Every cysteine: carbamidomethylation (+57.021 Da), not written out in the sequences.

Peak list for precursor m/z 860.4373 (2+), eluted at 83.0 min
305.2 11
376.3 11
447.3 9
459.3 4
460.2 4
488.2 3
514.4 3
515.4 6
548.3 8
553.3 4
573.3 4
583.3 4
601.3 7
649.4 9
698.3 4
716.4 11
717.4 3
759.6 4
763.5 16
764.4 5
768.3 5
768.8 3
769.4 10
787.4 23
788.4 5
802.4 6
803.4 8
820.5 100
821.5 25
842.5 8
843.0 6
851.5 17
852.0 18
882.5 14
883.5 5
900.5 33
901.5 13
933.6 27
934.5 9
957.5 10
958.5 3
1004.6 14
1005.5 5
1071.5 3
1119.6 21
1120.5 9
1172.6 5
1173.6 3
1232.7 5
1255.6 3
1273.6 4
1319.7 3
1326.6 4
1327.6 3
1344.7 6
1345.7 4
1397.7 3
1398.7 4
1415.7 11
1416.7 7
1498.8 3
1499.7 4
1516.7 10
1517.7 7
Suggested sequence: AITDSLDALGNTTAATGK (confidence 99%)
Mods: none
Chemical formula: C71H122N20O29
Calculated mass: 1718.8687 Da
Precursor mass error: -5.0 ppm
Matched intensity: 87%
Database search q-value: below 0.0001
Protein: H(+)-exporting diphosphatase (AB1Y20_003728, A0AB34J831)
Residues: 479-496
Species: Prymnesium parvum
Stretches of unproven order: A1-I2, T3-D4, G17-K18
Peak annotations:
mz,ion
305.2,y(3) +TGK
376.3,y(4) +A
447.3,y(5) +A
548.3,y(6) +T
649.4,y(7) +T
763.5,y(8) +N
820.5,y(9) +G
933.6,y(10) +L
1004.6,y(11) +A
1119.6,y(12) +D
1232.7,y(13) +L
1319.7,y(14) +S
768.3,y(16)^2 +TD
488.2,b(5)
601.3,b(6) +L
716.4,b(7) +D
787.4,b(8) +A
900.5,b(9) +L
957.5,b(10) +G
1071.5,b(11) +N
1172.6,b(12) +T
1273.6,b(13) +T
1344.7,b(14) +A
1415.7,b(15) +A
1516.7,b(16) +T
802.4,y(9)-H2O
803.4,y(9)-NH3
583.3,b(6)-H2O
698.3,b(7)-H2O
769.4,b(8)-H2O
882.5,b(9)-H2O
1255.6,b(13)-H2O
1326.6,b(14)-H2O
1397.7,b(15)-H2O
1398.7,b(15)-NH3
1498.8,b(16)-H2O
1499.7,b(16)-NH3
460.2,a(5)
573.3,a(6)
851.5,precursor-H2O^2
717.4,b(7) iso1
764.4,y(8) iso1
788.4,b(8) iso1
821.5,y(9) iso1
901.5,b(9) iso1
934.5,y(10) iso1
958.5,b(10) iso1
1005.5,y(11) iso1
1120.5,y(12) iso1
1173.6,b(12) iso1
1345.7,b(14) iso1

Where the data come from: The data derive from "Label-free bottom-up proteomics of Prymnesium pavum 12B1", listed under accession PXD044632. Sample source (organism): Prymnesium parvum. Experimental condition: strain: 12B1; material: lyophilized cell pellet; extract: tryptic peptides (urea/SDS lysate). Peptides were generated by digestion with trypsin. The peptide ions were fragmented by CID; the mass spectrometer was Orbitrap Fusion. Low-resolution MS/MS; allow 0.5 m/z on fragment masses.